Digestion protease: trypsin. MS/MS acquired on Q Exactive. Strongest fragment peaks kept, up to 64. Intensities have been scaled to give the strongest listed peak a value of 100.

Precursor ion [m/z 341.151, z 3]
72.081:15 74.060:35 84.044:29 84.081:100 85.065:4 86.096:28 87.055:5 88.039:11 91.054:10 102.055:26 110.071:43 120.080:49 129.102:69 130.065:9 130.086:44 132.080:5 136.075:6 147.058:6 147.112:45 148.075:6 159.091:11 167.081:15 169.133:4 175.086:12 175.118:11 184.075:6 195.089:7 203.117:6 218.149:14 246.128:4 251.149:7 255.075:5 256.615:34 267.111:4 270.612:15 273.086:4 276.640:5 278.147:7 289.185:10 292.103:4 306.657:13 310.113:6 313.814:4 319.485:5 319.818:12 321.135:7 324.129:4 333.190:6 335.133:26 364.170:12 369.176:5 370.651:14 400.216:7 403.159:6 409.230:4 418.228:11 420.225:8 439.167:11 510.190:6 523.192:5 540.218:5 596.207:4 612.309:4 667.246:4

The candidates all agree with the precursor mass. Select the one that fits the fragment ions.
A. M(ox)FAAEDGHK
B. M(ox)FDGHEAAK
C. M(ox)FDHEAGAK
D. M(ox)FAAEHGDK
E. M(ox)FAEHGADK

Answer: B (M(ox)FDGHEAAK). The b and y ion matches total 3 for A, 9 for B, 6 for C, 3 for D and 3 for E.

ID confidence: almost certain
Interpreted peaks:
74.060,y1^2
84.044,E-H2O immonium
84.081,K-NH3 immonium
88.039,D immonium
102.055,E immonium
110.071,H immonium
120.080,F immonium
129.102,y1-H2O
130.086,y1-NH3
147.112,y1
218.149,y2
278.147,y5^2
289.185,y3
306.657,y6^2
310.113,internal DGH
319.818,parent-CH4SO^3
324.129,internal GHE
364.170,y7^2
400.216,y4-H2O
403.159,b4-CH4SO
418.228,y4
540.218,b5-CH4SO
612.309,y6